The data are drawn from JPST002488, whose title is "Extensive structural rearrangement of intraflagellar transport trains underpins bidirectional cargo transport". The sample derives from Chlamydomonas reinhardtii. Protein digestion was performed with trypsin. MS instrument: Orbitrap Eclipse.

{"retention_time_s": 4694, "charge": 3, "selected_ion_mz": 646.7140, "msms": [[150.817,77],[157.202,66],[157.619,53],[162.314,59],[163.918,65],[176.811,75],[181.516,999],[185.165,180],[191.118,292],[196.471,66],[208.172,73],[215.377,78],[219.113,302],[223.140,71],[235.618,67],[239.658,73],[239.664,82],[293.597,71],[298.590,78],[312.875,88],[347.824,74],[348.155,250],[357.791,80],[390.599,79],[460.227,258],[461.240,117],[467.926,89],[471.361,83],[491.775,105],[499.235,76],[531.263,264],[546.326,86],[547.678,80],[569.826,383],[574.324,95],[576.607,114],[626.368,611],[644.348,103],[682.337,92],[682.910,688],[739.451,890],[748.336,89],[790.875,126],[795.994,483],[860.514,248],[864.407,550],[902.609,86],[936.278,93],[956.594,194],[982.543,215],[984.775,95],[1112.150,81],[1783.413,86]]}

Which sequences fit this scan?
AFELLLLRPLQLAGGGGGR
Match confidence: 0.99

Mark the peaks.
y15++	739.451
y14++	682.910
y13++	626.368
y16++	795.994
y12++	569.826
b2	219.113
a2	191.118
y7	531.263
y6	460.227
b3	348.155
y17++	860.514
y11	982.543
b8	956.594
b4	461.240
y11++	491.775
y8	644.348
b5	574.324
a5	546.326

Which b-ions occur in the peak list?
b2, b3, b4, b5 and b8.

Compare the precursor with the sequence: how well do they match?
With a calculated m/z of 646.7143, the error comes to -0.5 ppm.